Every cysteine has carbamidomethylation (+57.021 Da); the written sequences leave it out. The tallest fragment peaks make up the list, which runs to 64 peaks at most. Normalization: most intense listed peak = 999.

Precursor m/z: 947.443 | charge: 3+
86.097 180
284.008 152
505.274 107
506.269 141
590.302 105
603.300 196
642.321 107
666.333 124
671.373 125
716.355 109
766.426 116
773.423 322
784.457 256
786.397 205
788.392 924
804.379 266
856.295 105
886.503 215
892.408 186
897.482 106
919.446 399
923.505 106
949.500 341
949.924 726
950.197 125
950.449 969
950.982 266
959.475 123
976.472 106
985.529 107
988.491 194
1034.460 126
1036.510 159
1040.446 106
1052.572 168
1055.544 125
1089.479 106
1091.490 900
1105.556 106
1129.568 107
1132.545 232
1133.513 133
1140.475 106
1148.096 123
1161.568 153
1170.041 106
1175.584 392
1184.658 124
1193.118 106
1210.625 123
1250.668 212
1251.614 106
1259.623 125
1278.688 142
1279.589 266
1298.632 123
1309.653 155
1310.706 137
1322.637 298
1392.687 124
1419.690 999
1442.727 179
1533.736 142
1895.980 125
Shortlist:
- GRFEQADGGTLFLDEIGDMPADTQTR | highly likely
Calculated mass: 2839.3083 Da; Share of listed intensity explained: 26%; Bond coverage: 9 of 25; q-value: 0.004; Residues whose order the peaks leave open: G1-D7, G8-L11, D14-I16, P20-D22, T23-R26
Ions assigned: 86.097 -> L/I immonium; 505.274 -> y4; 788.392 -> y7; 804.379 -> b7; 919.446 -> y8; 1034.460 -> y9; 1091.490 -> y10; 1132.545 -> b11; 1251.614 -> a12; 1279.589 -> b12; 1392.687 -> b13

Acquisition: The sample analysed here came from Pseudomonas fluorescens. Pseudomonas fluorescens isolates from an apple packhouse that inhibit Listeria on solid media were profiled by whole-cell lysate proteomics to compare secretion system proteins, especially the type VI secretion system, among strains. Four strains were analysed. Experimental condition: material: cells; medium: BHI broth; time: 24 h growth; extract: whole-cell lysate, tryptic digest. Peptides were produced with trypsin as the protease. These spectra were measured on TripleTOF 6600.